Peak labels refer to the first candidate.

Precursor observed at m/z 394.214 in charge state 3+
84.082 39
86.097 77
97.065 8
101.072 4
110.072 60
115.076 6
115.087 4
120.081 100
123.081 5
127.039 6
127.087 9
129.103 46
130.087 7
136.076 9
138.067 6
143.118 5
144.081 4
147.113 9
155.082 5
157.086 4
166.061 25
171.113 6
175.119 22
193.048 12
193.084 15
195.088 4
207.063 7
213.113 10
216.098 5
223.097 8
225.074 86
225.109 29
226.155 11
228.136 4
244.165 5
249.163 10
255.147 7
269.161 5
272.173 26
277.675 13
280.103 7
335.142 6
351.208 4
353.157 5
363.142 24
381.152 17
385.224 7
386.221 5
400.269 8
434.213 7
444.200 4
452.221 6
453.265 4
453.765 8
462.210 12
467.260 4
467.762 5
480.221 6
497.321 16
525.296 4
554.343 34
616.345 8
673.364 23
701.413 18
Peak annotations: immonium K-NH3 (84.082); immonium H (110.072); immonium F (120.081); int. GP-CO (127.087); a1 (138.067); int. GP (155.082); b1 (166.061); y1 (175.119); a2 (195.088); int. GGT (216.098); int. PK (226.155); y4++ (249.163); y2-NH3 (255.147); y5-NH3++ (269.161); y2 (272.173); y5++ (277.675); b3 (280.103); y6++ (351.208); a4 (353.157); b4-H2O (363.142); b4 (381.152); y3 (400.269); b5-H2O (462.210); b5 (480.221); y4 (497.321); y5 (554.343); y6 (701.413)
Ranking: {"[Formyl]-HGGTVFGPKPR": 0.75, "none of these": 0.25}

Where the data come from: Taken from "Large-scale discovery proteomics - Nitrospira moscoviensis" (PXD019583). Source organism: Nitrospira moscoviensis. Experimental condition: strain: M-1; genome: NZ_CP011801.1; material: cells; medium: NOB mineral salts medium with nitrite; setting: membrane bioreactor, steady state; extract: membrane protein fraction (DDM solubilised). The protease used was trypsin. MS/MS acquired on Q Exactive.